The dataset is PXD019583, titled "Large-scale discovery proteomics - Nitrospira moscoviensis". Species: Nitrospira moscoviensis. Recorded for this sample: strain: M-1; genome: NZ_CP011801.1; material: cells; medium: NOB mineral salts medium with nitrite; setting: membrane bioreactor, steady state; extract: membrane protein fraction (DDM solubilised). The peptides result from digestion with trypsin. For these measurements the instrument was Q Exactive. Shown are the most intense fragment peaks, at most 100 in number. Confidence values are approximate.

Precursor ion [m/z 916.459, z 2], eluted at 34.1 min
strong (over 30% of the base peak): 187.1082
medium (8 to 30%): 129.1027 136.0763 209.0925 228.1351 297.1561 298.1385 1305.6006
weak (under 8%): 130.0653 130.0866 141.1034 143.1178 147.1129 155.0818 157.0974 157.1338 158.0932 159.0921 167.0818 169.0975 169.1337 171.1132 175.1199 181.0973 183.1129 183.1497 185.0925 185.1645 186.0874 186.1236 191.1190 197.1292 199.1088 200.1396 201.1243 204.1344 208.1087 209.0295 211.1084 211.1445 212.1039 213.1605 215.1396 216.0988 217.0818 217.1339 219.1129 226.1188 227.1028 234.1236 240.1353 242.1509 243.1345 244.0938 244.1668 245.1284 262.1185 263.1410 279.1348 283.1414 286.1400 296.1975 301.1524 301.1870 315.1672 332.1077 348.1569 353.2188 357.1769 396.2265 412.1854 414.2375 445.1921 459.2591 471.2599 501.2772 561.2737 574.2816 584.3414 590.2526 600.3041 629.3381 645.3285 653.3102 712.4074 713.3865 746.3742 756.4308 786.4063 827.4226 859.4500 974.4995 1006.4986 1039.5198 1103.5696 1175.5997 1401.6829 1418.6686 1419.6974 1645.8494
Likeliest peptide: DGKLGIENFSEDLVQPA [0.99]
Modifications: none; Calculated monoisotopic mass: 1830.9000 Da; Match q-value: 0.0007; Source protein: Putative dCTP deaminase (NITMOv2_3786, A0A0K2GHR9); Protein positions: 14-30; Neutral mass: 1830.903 Da; Residues whose order the peaks leave open: D1-K3, S10-D12, P16-A17
Peak identities:
mz,ion
187.1082,y(2) +PA
315.1672,y(3) +Q
301.1524,b(3) +DGK
414.2375,b(4) +L
471.2599,b(5) +G
584.3414,b(6) +I
713.3865,b(7) +E
827.4226,b(8) +N
974.4995,b(9) +F
1305.6006,b(12) +SED
653.3102,b(12)++
1418.6686,b(13) +L
169.0975,y(2)-H2O
297.1561,y(3)-H2O
298.1385,y(3)-NH3
283.1414,b(3)-H2O
396.2265,b(4)-H2O
332.1077,internal-SED
357.1769,internal-IEN
445.1921,internal-SEDL